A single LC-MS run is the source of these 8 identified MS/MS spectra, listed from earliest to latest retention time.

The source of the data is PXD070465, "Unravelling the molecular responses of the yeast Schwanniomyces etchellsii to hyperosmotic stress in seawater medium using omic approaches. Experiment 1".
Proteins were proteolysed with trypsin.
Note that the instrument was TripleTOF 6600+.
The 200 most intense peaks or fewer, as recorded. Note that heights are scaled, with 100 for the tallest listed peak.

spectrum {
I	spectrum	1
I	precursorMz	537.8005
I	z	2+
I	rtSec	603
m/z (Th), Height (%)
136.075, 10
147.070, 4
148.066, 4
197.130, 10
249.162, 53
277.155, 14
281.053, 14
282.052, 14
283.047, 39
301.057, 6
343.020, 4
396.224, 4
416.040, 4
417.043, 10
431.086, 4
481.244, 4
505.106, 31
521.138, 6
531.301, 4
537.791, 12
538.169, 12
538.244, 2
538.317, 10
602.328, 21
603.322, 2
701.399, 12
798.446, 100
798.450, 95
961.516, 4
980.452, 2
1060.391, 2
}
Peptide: LYPVAQAGQK (confidence 90%)
Chemical formula: C49H79N13O14
Precursor neutral mass: 1073.586 Da
Ion assignments: imm. Y at 136.075, int(PV) at 197.130, a2+ at 249.162, b2+ at 277.155, int(PVAQ) at 396.224, y6+ at 602.328, y7+ at 701.399, y8+ at 798.446, y9+ at 961.516

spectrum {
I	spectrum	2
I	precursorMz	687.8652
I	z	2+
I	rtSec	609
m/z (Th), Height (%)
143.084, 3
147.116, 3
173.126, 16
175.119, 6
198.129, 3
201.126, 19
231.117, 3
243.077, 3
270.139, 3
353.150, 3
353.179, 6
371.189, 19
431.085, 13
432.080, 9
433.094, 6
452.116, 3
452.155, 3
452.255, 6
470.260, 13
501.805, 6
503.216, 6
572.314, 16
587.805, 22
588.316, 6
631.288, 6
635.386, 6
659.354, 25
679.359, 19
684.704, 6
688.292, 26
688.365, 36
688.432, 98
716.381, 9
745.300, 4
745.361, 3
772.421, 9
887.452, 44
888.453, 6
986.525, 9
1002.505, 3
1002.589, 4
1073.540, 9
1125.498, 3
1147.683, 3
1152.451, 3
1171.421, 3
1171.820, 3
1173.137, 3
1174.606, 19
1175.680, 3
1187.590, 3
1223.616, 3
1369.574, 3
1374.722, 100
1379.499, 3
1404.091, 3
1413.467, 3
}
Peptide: TVTSVDISPDGKR (confidence 99%)
Chemical formula: C57H99N17O22
Precursor neutral mass: 1373.716 Da
Ion assignments: a2+ at 173.126, y1+ at 175.119, b2+ at 201.126, b4-H2O+ at 371.189, b5-H2O+ at 470.260, y5+ at 572.314, y11++ at 587.805, y6+ at 659.354, parent-NH3++ at 679.359, b7+ at 716.381, y7+ at 772.421, y8+ at 887.452, y8+ M+1 at 888.453, y9+ at 986.525, y10+ at 1073.540, y11+ at 1174.606, parent+ at 1374.722

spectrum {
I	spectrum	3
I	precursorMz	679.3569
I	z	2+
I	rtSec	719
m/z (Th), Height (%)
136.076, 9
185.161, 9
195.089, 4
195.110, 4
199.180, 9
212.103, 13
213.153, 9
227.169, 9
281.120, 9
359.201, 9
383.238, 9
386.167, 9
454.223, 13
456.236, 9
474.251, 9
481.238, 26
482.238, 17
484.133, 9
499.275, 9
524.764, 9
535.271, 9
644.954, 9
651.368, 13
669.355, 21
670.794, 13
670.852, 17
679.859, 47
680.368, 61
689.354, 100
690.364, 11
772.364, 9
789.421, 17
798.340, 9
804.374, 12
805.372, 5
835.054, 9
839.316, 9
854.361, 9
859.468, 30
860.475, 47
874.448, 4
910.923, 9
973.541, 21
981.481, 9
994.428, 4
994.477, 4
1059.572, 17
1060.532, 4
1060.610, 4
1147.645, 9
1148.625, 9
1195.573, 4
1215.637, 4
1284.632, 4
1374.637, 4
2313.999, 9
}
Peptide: NPSSIAVPATTGSR (confidence 90%)
Chemical formula: C56H96N18O21
Precursor neutral mass: 1356.699 Da
Ion assignments: b2+ at 212.103, b3-H2O+ at 281.120, b4+ at 386.167, b5-H2O+ at 481.238, b5-H2O+ M+1 at 482.238, b7+ at 669.355, parent-NH3++ at 670.852, y7+ at 689.354, y9+ at 859.468, y11+ at 1059.572

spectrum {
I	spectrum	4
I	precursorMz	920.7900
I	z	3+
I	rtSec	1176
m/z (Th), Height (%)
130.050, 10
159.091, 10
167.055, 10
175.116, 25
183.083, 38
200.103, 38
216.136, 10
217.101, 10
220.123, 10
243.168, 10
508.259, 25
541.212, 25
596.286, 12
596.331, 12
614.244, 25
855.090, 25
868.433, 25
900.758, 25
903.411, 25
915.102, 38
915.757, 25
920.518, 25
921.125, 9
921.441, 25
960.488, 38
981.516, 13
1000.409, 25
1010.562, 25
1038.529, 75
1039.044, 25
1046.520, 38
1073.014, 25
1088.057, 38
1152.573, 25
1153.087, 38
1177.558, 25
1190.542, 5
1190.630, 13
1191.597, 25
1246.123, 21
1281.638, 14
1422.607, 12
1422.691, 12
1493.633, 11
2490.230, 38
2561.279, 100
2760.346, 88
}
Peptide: AQAGEEVDANELKSKTEELQNESLK (confidence 90%)
Chemical formula: C114H190N32O47
Precursor neutral mass: 2759.348 Da
Ion assignments: b2+ at 200.103, y2-NH3+ at 243.168, parent-NH3+++ at 915.102, y8+ at 960.488, y18++ at 1038.529, y19++ at 1088.057, y20++ at 1152.573, y22+ at 2490.230, y23+ at 2561.279, parent+ at 2760.346

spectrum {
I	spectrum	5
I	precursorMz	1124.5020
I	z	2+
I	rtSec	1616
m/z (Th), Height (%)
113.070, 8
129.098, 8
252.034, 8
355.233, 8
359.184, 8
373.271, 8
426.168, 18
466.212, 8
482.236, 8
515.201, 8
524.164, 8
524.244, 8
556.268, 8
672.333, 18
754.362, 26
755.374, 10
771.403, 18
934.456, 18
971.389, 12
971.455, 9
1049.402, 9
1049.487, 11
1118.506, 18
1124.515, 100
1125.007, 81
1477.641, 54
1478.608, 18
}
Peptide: TKEQNAVYDIDEC[+57.0215]ISC[+57.0215]FR (confidence 90%)
Chemical formula: C94H146N26O34S2
Precursor neutral mass: 2246.989 Da
Ion assignments: b6+ at 672.333, b7-NH3+ at 754.362, b7+ at 771.403, b8+ at 934.456, y7+ at 971.389, b9+ at 1049.487

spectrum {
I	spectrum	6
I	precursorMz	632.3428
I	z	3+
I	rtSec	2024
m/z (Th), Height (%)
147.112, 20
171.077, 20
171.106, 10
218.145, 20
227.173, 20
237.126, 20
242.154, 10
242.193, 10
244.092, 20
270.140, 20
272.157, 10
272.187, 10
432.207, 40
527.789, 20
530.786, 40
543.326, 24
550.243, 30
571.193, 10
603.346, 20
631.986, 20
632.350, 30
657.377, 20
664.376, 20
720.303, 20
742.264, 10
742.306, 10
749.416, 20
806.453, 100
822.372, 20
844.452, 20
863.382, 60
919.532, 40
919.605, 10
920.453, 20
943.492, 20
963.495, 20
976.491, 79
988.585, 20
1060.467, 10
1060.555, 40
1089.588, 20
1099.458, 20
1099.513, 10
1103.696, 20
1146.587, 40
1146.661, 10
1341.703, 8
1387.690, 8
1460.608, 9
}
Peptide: HSPNNLEALIGLANIYR (confidence 90%)
Chemical formula: C84H135N25O25
Precursor neutral mass: 1894.007 Da
Ion assignments: b8++ at 432.207, b5+ at 550.243, y6+ at 749.416, y7+ at 806.453, y8+ at 919.532, b9+ at 976.491, b10+ at 1089.588, b11+ at 1146.587

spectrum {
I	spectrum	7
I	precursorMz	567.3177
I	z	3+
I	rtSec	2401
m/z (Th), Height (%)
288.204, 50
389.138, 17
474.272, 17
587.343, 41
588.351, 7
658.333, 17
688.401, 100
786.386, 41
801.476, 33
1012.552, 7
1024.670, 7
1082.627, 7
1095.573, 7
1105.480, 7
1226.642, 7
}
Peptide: LC[+57.0215]DVLGAGLLTLADIR (confidence 90%)
Chemical formula: C74H130N20O23S
Precursor neutral mass: 1698.931 Da
Ion assignments: y2+ at 288.204, y4+ at 474.272, y5+ at 587.343, y5+ M+1 at 588.351, b6+ at 658.333, y6+ at 688.401, b8+ at 786.386, y7+ at 801.476, b10+ at 1012.552, y11-NH3+ at 1082.627, b11-H2O+ at 1095.573

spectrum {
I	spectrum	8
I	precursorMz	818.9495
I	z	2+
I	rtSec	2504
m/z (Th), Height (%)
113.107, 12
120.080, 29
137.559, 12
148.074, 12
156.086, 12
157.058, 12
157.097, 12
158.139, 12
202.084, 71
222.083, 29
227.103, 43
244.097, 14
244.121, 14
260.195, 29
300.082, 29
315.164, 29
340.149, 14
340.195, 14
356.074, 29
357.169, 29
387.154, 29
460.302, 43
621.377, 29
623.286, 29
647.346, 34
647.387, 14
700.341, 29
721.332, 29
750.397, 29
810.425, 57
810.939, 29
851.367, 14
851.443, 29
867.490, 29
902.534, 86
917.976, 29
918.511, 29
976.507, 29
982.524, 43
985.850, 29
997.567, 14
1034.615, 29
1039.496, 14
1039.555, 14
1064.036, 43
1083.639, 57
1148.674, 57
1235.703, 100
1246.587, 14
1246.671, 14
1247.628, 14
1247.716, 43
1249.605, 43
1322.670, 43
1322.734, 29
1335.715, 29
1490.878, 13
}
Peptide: SNLSSFVSNLQSLLK (confidence 90%)
Chemical formula: C72H121N19O24
Precursor neutral mass: 1635.884 Da
Ion assignments: imm. F at 120.080, b2+ at 202.084, y2+ at 260.195, b3+ at 315.164, parent-NH3++ at 810.425, y8+ at 902.534, y10+ at 1148.674, y11+ at 1235.703, y12+ at 1322.734